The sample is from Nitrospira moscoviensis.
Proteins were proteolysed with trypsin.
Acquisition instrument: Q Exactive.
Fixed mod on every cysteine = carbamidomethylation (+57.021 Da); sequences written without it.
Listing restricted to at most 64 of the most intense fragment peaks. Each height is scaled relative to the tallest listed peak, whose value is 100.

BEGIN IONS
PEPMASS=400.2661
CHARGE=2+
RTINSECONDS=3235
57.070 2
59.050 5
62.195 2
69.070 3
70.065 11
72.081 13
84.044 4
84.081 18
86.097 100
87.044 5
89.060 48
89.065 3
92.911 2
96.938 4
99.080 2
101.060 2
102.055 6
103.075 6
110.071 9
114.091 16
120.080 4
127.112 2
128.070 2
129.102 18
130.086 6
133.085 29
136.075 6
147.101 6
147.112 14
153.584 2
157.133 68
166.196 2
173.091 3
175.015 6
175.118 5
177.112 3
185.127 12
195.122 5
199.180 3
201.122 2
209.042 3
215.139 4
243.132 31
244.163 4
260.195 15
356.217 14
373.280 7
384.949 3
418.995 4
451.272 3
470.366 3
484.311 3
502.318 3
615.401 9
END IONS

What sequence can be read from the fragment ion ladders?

Converting the precursor at m/z 400.2661 (2+) to neutral mass gives 798.518 Da.

y series, C-terminal residue first, counted from water plus a proton (19.018):
y1 147.112: +128.094 = K
y2 260.195: +113.083 = L/I
y3 373.280: +113.085 = L/I
y4 502.318: +129.038 = E
y5 615.401: +113.083 = L/I
From the last y ion to the intact peptide (MH+): 184.12 = tentatively A + L/I, order unknown

Reading, N- to C-terminus: {184.12}LELLK (unresolved stretches are given as masses). I and L are not distinguished.

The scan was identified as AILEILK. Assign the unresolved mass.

The gap of 184.12 is AI, calculated 184.121.
Calculated mass 798.521 Da; observed 798.518 Da.

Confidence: 0.99
Marked peaks:
147.112: y1+
260.195: y2+
373.280: y3+
502.318: y4+
615.401: y5+
185.127: b2+
129.102: y1-H2O+
130.086: y1-NH3+
484.311: y4-H2O+
157.133: a2+
215.139: internal-LE-CO
243.132: internal-LE
356.217: internal-ILE
84.044: immonium E-H2O
84.081: immonium K-NH3
86.097: immonium L/I
102.055: immonium E